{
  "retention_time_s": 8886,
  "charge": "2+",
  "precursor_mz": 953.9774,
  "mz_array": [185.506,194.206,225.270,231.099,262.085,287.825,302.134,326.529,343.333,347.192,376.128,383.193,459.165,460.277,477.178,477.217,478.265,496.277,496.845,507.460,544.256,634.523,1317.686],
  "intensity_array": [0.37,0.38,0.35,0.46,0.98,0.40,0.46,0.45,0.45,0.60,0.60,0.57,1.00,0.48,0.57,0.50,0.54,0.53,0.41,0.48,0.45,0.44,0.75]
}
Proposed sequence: M(+15.99)NNTIAESVDLATAIAEK (confidence 90%)
Bond coverage: 6 of 17; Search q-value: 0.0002; Protein: Triosephosphate isomerase (tpiA, Q8KCH7); Organism: Chlorobaculum tepidum; Neutral mass: 1905.940 Da
Matched peaks: 347.19: y3 +AEK, 460.28: y4 +I, 1317.69: y13, 262.09: b2 +M(+15.99)N, 376.13: b3 +N, 477.18: b4 +T, 459.17: b4-18, 302.13: internal SVD

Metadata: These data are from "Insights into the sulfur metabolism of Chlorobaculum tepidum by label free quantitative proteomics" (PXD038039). Origin (species): Chlorobaculum tepidum TLS. Experimental condition: material: whole cell lysate; time: 40 hours post incubation. Cleavage enzyme: trypsin. The data were collected using HCD fragmentation.